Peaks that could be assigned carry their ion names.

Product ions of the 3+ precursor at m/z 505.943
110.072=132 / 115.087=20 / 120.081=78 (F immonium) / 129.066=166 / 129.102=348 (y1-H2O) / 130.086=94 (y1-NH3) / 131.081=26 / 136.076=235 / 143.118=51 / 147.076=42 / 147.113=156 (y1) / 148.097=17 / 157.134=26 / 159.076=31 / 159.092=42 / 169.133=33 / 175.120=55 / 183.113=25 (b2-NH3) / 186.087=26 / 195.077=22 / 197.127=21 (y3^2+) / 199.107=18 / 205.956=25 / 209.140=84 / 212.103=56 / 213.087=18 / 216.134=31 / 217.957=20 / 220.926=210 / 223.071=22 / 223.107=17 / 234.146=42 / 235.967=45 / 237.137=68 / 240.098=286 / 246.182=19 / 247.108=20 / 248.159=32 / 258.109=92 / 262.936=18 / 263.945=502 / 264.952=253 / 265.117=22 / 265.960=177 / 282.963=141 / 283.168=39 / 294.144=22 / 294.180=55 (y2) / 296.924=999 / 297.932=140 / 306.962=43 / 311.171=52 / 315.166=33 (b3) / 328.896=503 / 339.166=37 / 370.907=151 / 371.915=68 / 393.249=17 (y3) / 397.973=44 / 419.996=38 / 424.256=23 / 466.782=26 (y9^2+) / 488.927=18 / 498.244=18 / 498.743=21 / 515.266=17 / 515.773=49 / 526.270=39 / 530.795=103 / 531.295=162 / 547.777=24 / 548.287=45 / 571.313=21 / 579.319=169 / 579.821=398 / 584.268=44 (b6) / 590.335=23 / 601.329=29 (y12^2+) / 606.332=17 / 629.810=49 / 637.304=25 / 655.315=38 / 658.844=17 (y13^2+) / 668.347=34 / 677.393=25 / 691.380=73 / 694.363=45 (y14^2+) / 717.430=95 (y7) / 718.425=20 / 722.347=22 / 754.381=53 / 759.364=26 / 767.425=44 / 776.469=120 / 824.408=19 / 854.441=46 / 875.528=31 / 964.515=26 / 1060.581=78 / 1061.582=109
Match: KAN(deam)GPDSKGPGLVFK [fair]
Neutral mass: 1514.807 Da

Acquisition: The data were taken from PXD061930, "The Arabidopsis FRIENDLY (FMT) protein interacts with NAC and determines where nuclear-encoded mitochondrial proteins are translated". Species sampled: Arabidopsis thaliana. Sample conditions: material: seedlings; time: 8 days growth, 6 h biotin labelling; medium: liquid medium; extract: streptavidin-purified biotinylated proteins, on-bead trypsin digest. The digesting enzyme was trypsin. The experiment used Q Exactive Plus as its mass spectrometer.